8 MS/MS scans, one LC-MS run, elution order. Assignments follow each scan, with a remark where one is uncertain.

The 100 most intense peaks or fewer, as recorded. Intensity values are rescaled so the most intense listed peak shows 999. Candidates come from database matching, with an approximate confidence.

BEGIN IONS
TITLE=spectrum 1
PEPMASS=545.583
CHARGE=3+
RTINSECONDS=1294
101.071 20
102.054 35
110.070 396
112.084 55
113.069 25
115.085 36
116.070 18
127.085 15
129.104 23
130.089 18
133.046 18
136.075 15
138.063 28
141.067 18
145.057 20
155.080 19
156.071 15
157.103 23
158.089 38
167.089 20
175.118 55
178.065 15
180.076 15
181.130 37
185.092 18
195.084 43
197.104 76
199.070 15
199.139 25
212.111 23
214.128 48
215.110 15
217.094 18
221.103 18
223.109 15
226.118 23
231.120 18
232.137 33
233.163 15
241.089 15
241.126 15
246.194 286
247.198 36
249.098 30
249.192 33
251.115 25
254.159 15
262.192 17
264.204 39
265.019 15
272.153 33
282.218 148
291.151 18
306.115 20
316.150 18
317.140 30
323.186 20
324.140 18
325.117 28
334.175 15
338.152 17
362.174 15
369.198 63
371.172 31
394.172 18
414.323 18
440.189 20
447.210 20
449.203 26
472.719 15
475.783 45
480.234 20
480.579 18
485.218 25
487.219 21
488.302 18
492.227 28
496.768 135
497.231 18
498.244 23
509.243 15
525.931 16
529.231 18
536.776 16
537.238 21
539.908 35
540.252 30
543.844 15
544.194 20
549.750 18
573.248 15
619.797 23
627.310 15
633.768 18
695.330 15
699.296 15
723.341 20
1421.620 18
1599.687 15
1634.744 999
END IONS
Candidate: GRHGEGEREEEHGR 90%
Mods: none
Formula: C63H99N27O25
Calculated mass: 1633.7305 Da
Measured neutral mass: 1633.727 Da
Matched peaks:
* 102.05 = immonium E
* 110.07 = immonium H
* 158.09 = y1-NH3
* 175.12 = y1
* 197.10 = b2-NH3
* 214.13 = b2
* 215.11 = y2-NH3
* 232.14 = y2
* 323.19 = a3
* 369.20 = y3
* 480.23 = y4-H2O
* 498.24 = y4
* 539.91 = p-NH3³⁺
* 549.75 = y9²⁺
* 633.77 = b11²⁺
* 1421.62 = y12

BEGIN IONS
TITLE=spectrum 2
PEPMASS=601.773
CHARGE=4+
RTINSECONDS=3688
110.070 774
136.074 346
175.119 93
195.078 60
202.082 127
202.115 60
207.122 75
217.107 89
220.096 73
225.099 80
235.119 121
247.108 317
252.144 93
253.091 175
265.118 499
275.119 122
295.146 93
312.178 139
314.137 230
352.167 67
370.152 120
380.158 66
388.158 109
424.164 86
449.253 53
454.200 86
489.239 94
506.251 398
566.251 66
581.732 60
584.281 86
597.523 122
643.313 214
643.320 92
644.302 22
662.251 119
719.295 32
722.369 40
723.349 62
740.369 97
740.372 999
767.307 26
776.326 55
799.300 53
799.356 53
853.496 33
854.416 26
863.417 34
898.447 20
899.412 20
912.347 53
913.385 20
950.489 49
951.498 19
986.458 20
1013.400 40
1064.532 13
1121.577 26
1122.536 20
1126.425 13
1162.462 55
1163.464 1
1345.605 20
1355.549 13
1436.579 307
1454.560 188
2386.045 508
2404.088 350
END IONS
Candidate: EYSYHHVDHDGNPLPHGHHR 90%
Mods: none
Formula: C105H142N36O31
Calculated mass: 2403.0642 Da
Measured neutral mass: 2403.063 Da
Matched peaks:
* 110.07 = immonium H
* 136.07 = immonium Y
* 175.12 = y1
* 207.12 = int(PH-CO)
* 225.10 = int(DH-CO)
* 235.12 = int(PH)
* 253.09 = int(DH)
* 265.12 = a2
* 295.15 = y2-NH3
* 312.18 = y2
* 370.15 = int(SYH-H2O)
* 388.16 = int(SYH)
* 489.24 = y4-NH3
* 506.25 = y4
* 597.52 = p-NH3⁴⁺
* 643.32 = y5
* 662.25 = b5-H2O
* 723.35 = y6-NH3
* 740.37 = y6
* 767.31 = b13-H2O²⁺
* 776.33 = b13²⁺
* 799.30 = b6-H2O
* 950.49 = y8
* 951.50 = y8+i
* 1013.40 = b8-H2O
* 1064.53 = y9
* 1121.58 = y10
* 1436.58 = b12-H2O
* 1454.56 = b12

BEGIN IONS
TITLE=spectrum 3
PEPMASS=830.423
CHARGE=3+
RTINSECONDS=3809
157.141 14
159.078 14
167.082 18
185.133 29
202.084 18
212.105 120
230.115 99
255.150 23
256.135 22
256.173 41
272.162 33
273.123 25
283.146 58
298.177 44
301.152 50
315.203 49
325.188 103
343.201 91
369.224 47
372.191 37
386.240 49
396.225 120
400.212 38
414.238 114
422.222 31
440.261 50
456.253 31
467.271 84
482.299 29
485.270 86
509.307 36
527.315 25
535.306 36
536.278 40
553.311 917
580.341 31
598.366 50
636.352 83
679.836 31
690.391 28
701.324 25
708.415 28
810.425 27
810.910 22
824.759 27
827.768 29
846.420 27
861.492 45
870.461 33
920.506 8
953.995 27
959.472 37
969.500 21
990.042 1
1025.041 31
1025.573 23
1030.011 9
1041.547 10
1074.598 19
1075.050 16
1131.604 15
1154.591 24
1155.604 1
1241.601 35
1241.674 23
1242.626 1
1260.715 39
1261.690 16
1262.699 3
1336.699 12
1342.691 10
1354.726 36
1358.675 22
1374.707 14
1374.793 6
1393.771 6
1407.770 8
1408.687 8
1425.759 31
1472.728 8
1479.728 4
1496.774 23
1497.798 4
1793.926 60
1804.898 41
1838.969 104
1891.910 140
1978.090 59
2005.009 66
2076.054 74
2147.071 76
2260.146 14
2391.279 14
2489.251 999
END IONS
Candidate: ASALAALSNAFNPSSKPKT[Phospho]PPPSR 95%
Mods: phosphorylation on T19
Formula: C106H174N31O36P
Calculated mass: 2488.2475 Da
Measured neutral mass: 2488.247 Da
Matched peaks:
* 159.08 = b2
* 202.08 = int(SN)
* 212.11 = b3-H2O
* 230.12 = b3
* 272.16 = int(SAL)
* 315.20 = a4
* 325.19 = b4-H2O
* 343.20 = b4
* 386.24 = a5
* 396.23 = b5-H2O
* 414.24 = b5
* 456.25 = y4
* 467.27 = b6-H2O
* 485.27 = b6
* 535.31 = y5-H2O
* 536.28 = y5-NH3
* 553.31 = y5
* 580.34 = b7-H2O
* 598.37 = b7
* 636.35 = y6-H3PO4
* 679.84 = y12²⁺
* 824.76 = p-NH3³⁺
* 861.49 = y8-H3PO4
* 870.46 = b10
* 954.00 = y18-H3PO4²⁺
* 959.47 = y8
* 1025.04 = y20-H3PO4²⁺
* 1030.01 = y19-NH3²⁺
* 1131.60 = b12
* 1260.72 = y12-H3PO4
* 1358.68 = y12
* 1472.73 = y13
* 1793.93 = y17-H3PO4
* 1804.90 = y16
* 1838.97 = b19-H3PO4
* 1891.91 = y17
* 1978.09 = y19-H3PO4
* 2005.01 = y18
* 2076.05 = y19
* 2147.07 = y20
* 2260.15 = y21
* 2489.25 = p

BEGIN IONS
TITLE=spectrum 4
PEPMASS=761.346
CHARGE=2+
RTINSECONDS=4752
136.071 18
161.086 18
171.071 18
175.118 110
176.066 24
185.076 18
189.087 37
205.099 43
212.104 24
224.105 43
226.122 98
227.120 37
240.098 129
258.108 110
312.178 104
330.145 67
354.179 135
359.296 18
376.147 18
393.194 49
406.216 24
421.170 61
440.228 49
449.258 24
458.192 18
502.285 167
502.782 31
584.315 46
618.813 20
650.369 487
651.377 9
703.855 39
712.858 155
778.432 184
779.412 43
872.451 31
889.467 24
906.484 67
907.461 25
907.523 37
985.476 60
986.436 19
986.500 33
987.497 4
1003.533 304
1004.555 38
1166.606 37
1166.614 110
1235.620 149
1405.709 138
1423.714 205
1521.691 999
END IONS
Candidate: TSS[Phospho]YPQQPLQHR 95%
Mods: phosphorylation on S3
Formula: C62H97N20O23P
Calculated mass: 1520.6773 Da
Measured neutral mass: 1520.677 Da
Matched peaks:
* 175.12 = y1
* 189.09 = b2
* 258.11 = b3-H3PO4
* 312.18 = y2
* 421.17 = b4-H3PO4
* 440.23 = y3
* 650.37 = y5
* 651.38 = y5+i
* 778.43 = y6
* 889.47 = y7-NH3
* 906.48 = y7
* 986.50 = y8-NH3
* 987.50 = y8-NH3+i
* 1003.53 = y8
* 1166.61 = y9
* 1235.62 = y10-H3PO4

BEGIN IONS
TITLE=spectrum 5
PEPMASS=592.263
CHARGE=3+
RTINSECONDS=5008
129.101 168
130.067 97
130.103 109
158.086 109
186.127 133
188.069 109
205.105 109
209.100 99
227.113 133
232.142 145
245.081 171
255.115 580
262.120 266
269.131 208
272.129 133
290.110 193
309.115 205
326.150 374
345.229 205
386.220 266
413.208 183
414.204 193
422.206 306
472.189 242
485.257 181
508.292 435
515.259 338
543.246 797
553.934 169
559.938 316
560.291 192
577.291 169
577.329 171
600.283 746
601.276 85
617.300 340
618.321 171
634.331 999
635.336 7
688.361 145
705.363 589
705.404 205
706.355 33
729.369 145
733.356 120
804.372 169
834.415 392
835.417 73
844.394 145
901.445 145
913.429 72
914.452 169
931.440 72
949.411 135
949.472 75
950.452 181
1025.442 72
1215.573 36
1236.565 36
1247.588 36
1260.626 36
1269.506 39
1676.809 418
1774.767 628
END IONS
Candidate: DRAAEGKDEAGS[Phospho]YLGR 99%
Mods: phosphorylation on S12
Formula: C69H112N23O30P
Calculated mass: 1773.7683 Da
Measured neutral mass: 1773.767 Da
Matched peaks:
* 232.14 = y2
* 255.12 = b2-NH3
* 272.13 = b5²⁺
* 326.15 = b3-NH3
* 345.23 = y3
* 386.22 = a4
* 414.20 = b4
* 422.21 = b8²⁺
* 508.29 = y4
* 515.26 = a5
* 543.25 = b5
* 600.28 = b6
* 634.33 = y6-H3PO4
* 635.34 = y6-H3PO4+i
* 705.36 = y7-H3PO4
* 834.42 = y8-H3PO4
* 835.42 = y8-H3PO4+i

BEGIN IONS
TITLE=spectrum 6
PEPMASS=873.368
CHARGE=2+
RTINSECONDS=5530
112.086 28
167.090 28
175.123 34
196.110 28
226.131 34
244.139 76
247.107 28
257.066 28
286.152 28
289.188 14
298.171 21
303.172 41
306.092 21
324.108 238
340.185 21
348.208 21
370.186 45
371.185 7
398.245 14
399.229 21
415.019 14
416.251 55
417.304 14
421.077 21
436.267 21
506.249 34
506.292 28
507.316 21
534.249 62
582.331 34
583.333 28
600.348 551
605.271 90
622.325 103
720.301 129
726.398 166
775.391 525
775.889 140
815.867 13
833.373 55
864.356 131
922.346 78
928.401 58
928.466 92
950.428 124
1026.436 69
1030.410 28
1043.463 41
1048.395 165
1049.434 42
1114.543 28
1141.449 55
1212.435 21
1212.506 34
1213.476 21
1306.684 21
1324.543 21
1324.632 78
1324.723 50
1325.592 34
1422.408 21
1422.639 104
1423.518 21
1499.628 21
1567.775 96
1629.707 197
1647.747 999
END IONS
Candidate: RS[Phospho]PLADSDGS[Phospho]PSLQR 99%
Mods: phosphorylation on S2 and phosphorylation on S10
Formula: C64H110N22O31P2
Calculated mass: 1744.7183 Da
Measured neutral mass: 1744.721 Da
Matched peaks:
* 112.09 = immonium R-NH3
* 175.12 = y1
* 226.13 = b2-H3PO4
* 286.15 = y2-NH3
* 303.17 = y2
* 306.09 = b2-H2O
* 324.11 = b2
* 399.23 = y3-NH3
* 436.27 = b4-H3PO4
* 506.25 = a4
* 534.25 = b4
* 582.33 = y5-H2O
* 600.35 = y5
* 605.27 = b5
* 622.33 = b6-H3PO4
* 720.30 = b6
* 726.40 = y7-H3PO4
* 864.36 = p-H2O²⁺
* 928.47 = y9-H3PO4
* 1026.44 = y9
* 1043.46 = y10-H3PO4
* 1048.40 = b10-H3PO4
* 1141.45 = y10
* 1212.51 = y11
* 1324.63 = y13-H3PO4
* 1325.59 = y12
* 1422.64 = y13

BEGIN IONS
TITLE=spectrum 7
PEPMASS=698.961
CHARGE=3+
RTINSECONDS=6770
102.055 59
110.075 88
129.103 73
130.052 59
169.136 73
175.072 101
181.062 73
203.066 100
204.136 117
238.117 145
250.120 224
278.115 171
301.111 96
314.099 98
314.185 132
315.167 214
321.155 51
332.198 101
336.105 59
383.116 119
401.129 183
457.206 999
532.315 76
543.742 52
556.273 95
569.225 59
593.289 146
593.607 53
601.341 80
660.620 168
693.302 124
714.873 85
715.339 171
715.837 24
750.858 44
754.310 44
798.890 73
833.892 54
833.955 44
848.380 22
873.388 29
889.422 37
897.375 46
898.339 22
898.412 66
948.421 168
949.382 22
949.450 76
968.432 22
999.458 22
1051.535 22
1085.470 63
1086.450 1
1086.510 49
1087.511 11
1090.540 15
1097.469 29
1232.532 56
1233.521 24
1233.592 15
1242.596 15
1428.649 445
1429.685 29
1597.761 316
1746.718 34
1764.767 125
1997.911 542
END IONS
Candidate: DSES[Phospho]PAPVFHGEDDTVQGK 98%
Mods: phosphorylation on S4
Formula: C85H128N23O37P
Calculated mass: 2093.8579 Da
Measured neutral mass: 2093.861 Da
Matched peaks:
* 102.06 = immonium E
* 129.10 = y1-H2O
* 175.07 = a2
* 203.07 = b2
* 204.14 = y2
* 314.10 = b3-H2O
* 315.17 = y3-NH3
* 332.20 = y3
* 401.13 = b4-H3PO4
* 532.32 = y5
* 569.23 = b6-H3PO4
* 660.62 = y18³⁺
* 798.89 = y15²⁺
* 873.39 = y8-H2O
* 897.38 = b17-H3PO4²⁺
* 948.42 = y9
* 1085.47 = y10
* 1232.53 = y11
* 1428.65 = y13
* 1746.72 = y16-NH3

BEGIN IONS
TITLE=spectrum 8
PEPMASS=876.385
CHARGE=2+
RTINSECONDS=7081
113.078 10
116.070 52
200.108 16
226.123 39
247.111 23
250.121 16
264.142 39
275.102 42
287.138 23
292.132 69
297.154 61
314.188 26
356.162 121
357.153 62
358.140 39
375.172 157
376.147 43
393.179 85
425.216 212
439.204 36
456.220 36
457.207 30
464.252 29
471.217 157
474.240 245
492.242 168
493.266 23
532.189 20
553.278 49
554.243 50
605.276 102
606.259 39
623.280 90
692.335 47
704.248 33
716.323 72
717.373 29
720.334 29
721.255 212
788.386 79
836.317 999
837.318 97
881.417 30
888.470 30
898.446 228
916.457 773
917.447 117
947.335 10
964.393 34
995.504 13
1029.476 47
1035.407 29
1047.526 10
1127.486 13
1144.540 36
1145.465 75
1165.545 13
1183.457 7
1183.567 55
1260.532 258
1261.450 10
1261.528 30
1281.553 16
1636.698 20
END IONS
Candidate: QYTVPQAQPST[Phospho]PSGNP 60%; alternatively QYTVPQAQPS[Phospho]TPSGNP 35%
The site of the modification is ambiguous.
Measured neutral mass: 1750.755 Da
Matched peaks under the best match:
* 116.07 = y1
* 275.10 = b2-NH3
* 287.14 = y3
* 292.13 = b2
* 297.15 = int(PQA)
* 356.16 = y4-H2O
* 375.17 = b3-H2O
* 376.15 = b3-NH3
* 393.18 = b3
* 425.22 = int(PQAQ)
* 464.25 = a4
* 471.22 = y5
* 474.24 = b4-H2O
* 492.24 = b4
* 721.26 = y7-H2O
* 788.39 = b7
* 836.32 = y8
* 837.32 = y8+i
* 898.45 = b8-H2O
* 916.46 = b8
* 947.34 = y9-NH3
* 964.39 = y9
* 995.50 = b9-H2O
* 1035.41 = y10
* 1145.47 = y11-H2O
* 1183.57 = b11-H3PO4
* 1260.53 = y12
* 1261.53 = y12+i
* 1281.55 = b11
* 1636.70 = b15

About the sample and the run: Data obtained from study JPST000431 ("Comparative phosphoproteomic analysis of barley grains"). The study asks how abscisic acid signalling through protein phosphorylation changes during after-ripening, when barley seed dormancy is lost. Phosphoproteomes of embryos from barley grains were compared. Sample conditions: organism: Hordeum vulgare; material: seed embryo; extract: phosphopeptide enrichment (HAMMOC). Proteins were proteolysed with trypsin. Source instrument: TripleTOF 5600.